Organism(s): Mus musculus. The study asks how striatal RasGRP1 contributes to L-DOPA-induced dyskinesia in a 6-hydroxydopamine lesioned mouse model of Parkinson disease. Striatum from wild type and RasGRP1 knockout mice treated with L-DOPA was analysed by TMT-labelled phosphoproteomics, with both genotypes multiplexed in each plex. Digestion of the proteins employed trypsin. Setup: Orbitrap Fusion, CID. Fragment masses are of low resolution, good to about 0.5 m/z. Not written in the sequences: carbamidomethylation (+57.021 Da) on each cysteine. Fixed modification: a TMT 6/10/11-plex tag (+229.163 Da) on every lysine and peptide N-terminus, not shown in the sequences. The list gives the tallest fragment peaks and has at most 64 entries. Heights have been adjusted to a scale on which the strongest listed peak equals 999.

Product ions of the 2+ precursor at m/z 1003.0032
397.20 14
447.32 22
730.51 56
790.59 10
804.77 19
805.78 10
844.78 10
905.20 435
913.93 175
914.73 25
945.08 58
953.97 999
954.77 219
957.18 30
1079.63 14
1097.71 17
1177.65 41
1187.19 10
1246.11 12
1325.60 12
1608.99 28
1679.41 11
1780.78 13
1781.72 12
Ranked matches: {"S(+79.97)PGEAKS(+79.97)PGEAK": "90%"}
Molecular formula: C72[13C]12H142N17[15N]3O31P2
Theoretical neutral mass: 2003.9939 Da
Precursor error: -1.0 ppm
Explained intensity: 52%
Cleavages seen: 3 of 11
Protein: Neurofilament heavy polypeptide (Nefh, P19246)
Organism: Mus musculus
Neutral mass: 2003.992 Da
Order taken from the database: P2-S7, P8-E10, A11-K12
Peak assignments: b1 at 397.20, y2 at 447.32, y5 at 730.51, precursor-H3PO4²⁺ at 953.97, b7-H3PO4 at 1177.65, y11 at 1608.99